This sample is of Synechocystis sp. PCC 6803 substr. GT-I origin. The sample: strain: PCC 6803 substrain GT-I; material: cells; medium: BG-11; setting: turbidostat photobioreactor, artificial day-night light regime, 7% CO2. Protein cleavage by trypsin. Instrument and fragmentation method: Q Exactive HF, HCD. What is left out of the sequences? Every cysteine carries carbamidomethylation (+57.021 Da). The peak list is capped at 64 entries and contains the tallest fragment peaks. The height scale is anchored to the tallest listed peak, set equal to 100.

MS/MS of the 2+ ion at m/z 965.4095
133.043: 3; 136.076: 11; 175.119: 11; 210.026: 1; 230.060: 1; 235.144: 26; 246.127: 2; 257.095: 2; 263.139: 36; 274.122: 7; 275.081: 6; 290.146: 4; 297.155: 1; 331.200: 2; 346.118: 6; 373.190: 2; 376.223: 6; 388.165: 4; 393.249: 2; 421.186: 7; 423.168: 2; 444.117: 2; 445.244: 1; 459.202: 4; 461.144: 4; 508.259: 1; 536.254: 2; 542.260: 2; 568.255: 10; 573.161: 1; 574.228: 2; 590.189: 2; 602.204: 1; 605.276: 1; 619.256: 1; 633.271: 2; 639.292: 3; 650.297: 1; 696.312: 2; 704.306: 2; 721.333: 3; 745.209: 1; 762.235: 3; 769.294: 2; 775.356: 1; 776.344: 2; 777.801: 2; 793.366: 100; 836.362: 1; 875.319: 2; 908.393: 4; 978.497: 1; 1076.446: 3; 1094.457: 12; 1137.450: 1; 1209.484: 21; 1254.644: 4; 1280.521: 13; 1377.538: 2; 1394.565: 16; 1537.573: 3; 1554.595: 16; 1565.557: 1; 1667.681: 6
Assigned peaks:
175.119	y1
290.146	y2
421.186	y3
568.255	y4
639.292	y5
696.312	y6
793.366	y7
908.393	y8
1094.457	y10
1209.484	y11
1280.521	y12
1394.565	y13
1554.595	y14
777.801	y14^2
1667.681	y15
263.139	b2
376.223	b3
536.254	b4
650.297	b5
721.333	b6
836.362	b7
1137.450	b10
775.356	y7-H2O
776.344	y7-NH3
1076.446	y10-H2O
1377.538	y13-NH3
1537.573	y14-NH3
769.294	y14-NH3^2
633.271	b5-NH3
704.306	b6-NH3
235.144	a2
508.259	a4
246.127	internal-IC-CO
274.122	internal-IC
275.081	internal-CN
346.118	internal-CNA
373.190	internal-VIC
388.165	internal-ICN
459.202	internal-ICNA
461.144	internal-CNAD
619.256	internal-PGAFMD
133.043	C(cam) immonium
136.076	Y immonium
Matches:
* YVICNADEGDPGAFMDR - secure, 99%
Modifications: only the fixed ones
Elemental formula: C81H120N22O29S2
Theoretical neutral mass: 1928.8033 Da
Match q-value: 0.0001
Protein's organism: Synechocystis sp.
Neutral mass: 1928.804 Da